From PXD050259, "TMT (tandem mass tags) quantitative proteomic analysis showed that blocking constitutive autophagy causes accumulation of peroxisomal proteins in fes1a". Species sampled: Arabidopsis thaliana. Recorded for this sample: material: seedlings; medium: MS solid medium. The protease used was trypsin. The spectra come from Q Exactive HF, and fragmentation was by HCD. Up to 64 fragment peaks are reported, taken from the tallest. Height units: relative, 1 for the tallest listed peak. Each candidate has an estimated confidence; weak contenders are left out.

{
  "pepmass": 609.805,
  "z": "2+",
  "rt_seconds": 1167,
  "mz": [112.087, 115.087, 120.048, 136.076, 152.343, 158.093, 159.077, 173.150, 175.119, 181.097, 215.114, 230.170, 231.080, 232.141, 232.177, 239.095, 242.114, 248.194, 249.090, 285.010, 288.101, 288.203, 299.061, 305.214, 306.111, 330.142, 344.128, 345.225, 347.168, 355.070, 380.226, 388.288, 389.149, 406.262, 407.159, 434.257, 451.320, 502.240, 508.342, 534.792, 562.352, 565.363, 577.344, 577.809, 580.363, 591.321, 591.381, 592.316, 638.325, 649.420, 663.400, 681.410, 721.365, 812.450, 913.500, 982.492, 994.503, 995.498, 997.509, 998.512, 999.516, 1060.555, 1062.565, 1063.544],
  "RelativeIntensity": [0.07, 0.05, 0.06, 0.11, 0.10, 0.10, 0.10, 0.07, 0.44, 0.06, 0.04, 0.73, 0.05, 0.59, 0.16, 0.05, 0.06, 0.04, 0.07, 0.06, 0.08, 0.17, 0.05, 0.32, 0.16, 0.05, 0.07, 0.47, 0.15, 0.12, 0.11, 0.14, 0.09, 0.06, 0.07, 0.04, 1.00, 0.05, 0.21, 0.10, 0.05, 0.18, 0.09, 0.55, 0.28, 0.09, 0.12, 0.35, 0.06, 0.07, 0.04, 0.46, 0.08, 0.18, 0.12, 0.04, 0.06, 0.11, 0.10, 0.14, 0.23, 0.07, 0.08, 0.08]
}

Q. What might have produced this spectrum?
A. TGM(+15.99)TMTEK(+304.21)
Chance of being right: 99%

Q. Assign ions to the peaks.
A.
159.077 → b2
242.114 → b3-CH4SO
288.101 → b3-H2O
305.214 → intact tag
306.111 → b3
389.149 → b4-H2O
407.159 → b4
451.320 → y1
562.352 → y2-H2O
577.809 → prec-CH4SO^2+
580.363 → y2
663.400 → y3-H2O
681.410 → y3
812.450 → y4
913.500 → y5